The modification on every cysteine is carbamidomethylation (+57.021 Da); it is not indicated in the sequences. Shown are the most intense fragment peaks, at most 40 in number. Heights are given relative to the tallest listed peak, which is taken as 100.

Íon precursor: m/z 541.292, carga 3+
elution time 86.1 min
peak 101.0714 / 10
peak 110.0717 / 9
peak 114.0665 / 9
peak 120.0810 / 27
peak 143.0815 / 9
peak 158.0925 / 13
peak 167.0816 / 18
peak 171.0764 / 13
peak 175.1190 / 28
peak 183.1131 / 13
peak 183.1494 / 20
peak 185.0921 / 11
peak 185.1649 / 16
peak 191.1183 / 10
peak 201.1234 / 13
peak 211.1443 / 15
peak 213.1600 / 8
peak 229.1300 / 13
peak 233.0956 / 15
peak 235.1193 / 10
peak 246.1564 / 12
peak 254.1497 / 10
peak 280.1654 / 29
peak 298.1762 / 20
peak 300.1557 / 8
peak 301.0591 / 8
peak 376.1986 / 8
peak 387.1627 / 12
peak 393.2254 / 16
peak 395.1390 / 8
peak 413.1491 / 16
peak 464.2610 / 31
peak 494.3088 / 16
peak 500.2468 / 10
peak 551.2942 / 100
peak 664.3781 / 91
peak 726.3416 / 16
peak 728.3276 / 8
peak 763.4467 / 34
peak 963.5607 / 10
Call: EMTSPLSLVISAFAR - almost certain
Modified residues: none; Formula: C72H120N18O22S; Theoretical neutral mass: 1620.8545 Da; Matched intensity: 77%; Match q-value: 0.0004; Protein match: Phosphoribosylformylglycinamidine synthase (purL, Q8XA46); Protein's organism: Escherichia coli; Observed mass: 1620.854 Da; Order not fixed by the main ion series: E1-L6, S7-L8
Peaks accounted for: 175.1190 = y1 | 246.1564 = y2 | 393.2254 = y3 | 464.2610 = y4 | 551.2942 = y5 | 664.3781 = y6 | 763.4467 = y7 | 963.5607 = y9 | 158.0925 = y1-NH3 | 229.1300 = y2-NH3 | 376.1986 = y3-NH3 | 728.3276 = b7-H2O | 233.0956 = a2 | 167.0816 = internal-SP-H2O | 183.1131 = internal-LS-H2O | 183.1494 = internal-PL-CO | 185.0921 = internal-SP | 185.1649 = internal-LV-CO | 201.1234 = internal-LS | 211.1443 = internal-PL | 213.1600 = internal-LV | 280.1654 = internal-SPL-H2O | 298.1762 = internal-SPL | 120.0810 = imm. F

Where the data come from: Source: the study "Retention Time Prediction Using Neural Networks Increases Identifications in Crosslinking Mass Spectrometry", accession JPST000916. Material from Escherichia coli was analysed. Conditions of this sample: strain: K-12 BW25113; material: cell lysate (soluble high molecular weight proteome); treatment: crosslinked with disuccinimidyl suberate; extract: SEC fractions pooled, SCX and hSAX fractionation; fraction: SCX 18, hSAX 10. The protease here was trypsin. Tandem mass spectra were obtained on Q Exactive.